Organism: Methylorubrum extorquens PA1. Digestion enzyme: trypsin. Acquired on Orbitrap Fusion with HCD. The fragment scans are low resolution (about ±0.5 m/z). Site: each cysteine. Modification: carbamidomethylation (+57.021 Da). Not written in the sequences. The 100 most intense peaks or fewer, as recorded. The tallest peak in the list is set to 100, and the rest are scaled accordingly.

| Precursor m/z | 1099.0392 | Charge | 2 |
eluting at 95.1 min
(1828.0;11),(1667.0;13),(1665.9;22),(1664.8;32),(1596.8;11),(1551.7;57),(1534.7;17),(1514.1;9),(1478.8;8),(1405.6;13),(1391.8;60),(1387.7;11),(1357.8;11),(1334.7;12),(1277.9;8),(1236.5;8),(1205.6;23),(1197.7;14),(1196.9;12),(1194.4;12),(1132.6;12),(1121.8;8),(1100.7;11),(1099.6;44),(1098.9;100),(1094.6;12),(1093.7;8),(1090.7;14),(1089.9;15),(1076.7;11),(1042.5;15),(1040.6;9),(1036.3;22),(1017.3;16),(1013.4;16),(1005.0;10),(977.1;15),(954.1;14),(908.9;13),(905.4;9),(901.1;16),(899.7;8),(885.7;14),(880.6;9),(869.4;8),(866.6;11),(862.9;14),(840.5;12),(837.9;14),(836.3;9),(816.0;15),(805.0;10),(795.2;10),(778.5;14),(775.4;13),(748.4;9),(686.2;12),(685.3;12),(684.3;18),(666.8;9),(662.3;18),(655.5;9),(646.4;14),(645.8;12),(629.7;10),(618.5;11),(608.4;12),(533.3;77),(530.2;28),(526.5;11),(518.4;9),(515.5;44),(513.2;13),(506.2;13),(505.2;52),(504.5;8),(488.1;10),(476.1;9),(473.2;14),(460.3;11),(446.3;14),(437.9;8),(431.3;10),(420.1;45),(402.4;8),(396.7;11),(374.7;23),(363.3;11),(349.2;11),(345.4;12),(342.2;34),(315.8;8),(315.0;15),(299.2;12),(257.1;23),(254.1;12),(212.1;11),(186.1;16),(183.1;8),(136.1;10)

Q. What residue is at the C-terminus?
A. Lysine (K)

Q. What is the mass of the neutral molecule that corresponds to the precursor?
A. 2196.064 Da, the result of (m/z minus 1.00728) times 2.

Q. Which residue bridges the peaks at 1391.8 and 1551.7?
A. Here the gap is 159.9, a match for cysteine (C) with carbamidomethylation with its residue mass of 160.0.

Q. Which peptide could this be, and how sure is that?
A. LGAGAYICGEETSLLESLEGK - 99%

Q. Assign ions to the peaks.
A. y4 446.3; y6 662.3; y7 775.4; y10 1076.7; y11 1205.6; y12 1334.7; y13 1391.8; y14 1551.7; y15 1664.8; y16 1828.0; y20 2+ 1042.5; b4 299.2; b7 646.4; y2-H2O 186.1; y14-NH3 1534.7; a5 342.2; a6 505.2; a8 778.5; y5 or b6 533.3; prec-H2O 2+ 1089.9; imm. Y 136.1; y15 13C 1665.9

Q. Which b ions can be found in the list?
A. b4 and b7.

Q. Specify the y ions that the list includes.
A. y4, y6, y7, y10, y11, y12, y13, y14, y15, y16 and y20.

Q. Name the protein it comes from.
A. Formate dehydrogenase (KEC54_25360, A0AAX3WHX1), residues 263 to 283 (other genes whose proteins hold it: 2).